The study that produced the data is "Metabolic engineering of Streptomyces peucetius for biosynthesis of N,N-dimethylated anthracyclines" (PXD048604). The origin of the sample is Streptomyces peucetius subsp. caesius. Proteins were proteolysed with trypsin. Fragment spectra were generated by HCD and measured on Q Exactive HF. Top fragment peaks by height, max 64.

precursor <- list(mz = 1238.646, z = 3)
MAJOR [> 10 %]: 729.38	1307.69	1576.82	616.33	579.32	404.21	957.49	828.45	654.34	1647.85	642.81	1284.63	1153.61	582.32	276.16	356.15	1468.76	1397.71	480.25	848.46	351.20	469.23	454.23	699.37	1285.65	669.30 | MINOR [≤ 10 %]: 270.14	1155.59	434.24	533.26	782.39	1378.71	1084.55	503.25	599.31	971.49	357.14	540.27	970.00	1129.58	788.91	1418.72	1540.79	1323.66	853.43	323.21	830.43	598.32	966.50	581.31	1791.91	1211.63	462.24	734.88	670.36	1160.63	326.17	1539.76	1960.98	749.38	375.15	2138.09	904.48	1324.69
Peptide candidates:
- SESAKLPEELAELAATLNAQAPTAPGPVEVPVEGAKE, probability 99%
Modified residues: none | Chemical formula: C162H265N41O58 | Explained intensity: 83% | Backbone bonds with an ion: 22 of 36 | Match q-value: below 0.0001 | Order not shown by the fragments: S1-A4, P7-L10, T16-L17, N18-A19, P22-T23, P25-G26, P27-V28, P31-V32, G34-A35, K36-E37
Assigned peaks:
- 276.16: y2+
- 404.21: y4+
- 533.26: y5+
- 729.38: y7+
- 828.45: y8+
- 957.49: y9+
- 1153.61: y11+
- 1307.69: y13+
- 654.34: y13++
- 1378.71: y14+
- 1576.82: y16+
- 788.91: y16++
- 1647.85: y17+
- 1960.98: y20+
- 375.15: b4+
- 503.25: b5+
- 616.33: b6+
- 1084.55: b10+
- 1155.59: b11+
- 1284.63: b12+
- 642.81: b12++
- 1397.71: b13+
- 699.37: b13++
- 1468.76: b14+
- 734.88: b14++
- 1539.76: b15+
- 970.00: b19++
- 2138.09: b21+
- 1540.79: y31-H2O++
- 357.14: b4-H2O+
- 598.32: b6-H2O+
- 599.31: b6-NH3+
- 270.14: int(APT)
- 326.17: int(PVE)
- 351.20: int(PGPV)
- 356.15: int(PEE)
- 454.23: int(PVEGA)
- 469.23: int(LPEE)
- 480.25: int(PGPVE)
- 540.27: int(PEELA)
- 579.32: int(PGPVEV)
- 582.32: int(PVEGAK)
- 669.30: int(PEELAE)